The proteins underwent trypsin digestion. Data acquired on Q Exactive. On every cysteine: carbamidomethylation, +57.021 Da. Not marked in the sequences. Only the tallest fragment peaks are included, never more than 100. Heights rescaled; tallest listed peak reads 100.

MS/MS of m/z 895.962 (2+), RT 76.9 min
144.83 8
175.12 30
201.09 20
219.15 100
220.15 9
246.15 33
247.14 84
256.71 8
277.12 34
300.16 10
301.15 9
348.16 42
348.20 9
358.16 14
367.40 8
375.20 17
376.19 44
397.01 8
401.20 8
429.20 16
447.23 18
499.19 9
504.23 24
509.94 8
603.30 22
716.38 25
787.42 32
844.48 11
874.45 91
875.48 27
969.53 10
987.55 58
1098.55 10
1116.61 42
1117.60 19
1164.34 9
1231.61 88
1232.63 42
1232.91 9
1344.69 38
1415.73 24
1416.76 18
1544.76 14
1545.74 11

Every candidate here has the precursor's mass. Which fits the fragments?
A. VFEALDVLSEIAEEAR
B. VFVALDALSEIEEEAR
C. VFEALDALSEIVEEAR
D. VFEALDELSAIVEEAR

Answer: D

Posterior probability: 99%
Matched peaks: 175.12 -> y1 | 246.15 -> y2 | 375.20 -> y3 | 504.23 -> y4 | 603.30 -> y5 | 716.38 -> y6 | 787.42 -> y7 | 874.45 -> y8 | 987.55 -> y9 | 1116.61 -> y10 | 1231.61 -> y11 | 1344.69 -> y12 | 1415.73 -> y13 | 1544.76 -> y14 | 247.14 -> b2 | 376.19 -> b3 | 447.23 -> b4 | 1545.74 -> b14 | 969.53 -> y9-H2O | 1098.55 -> y10-H2O | 219.15 -> a2 | 348.20 -> a3 | 201.09 -> int. EA | 277.12 -> int. FE | 358.16 -> int. LDE | 401.20 -> int. ELSA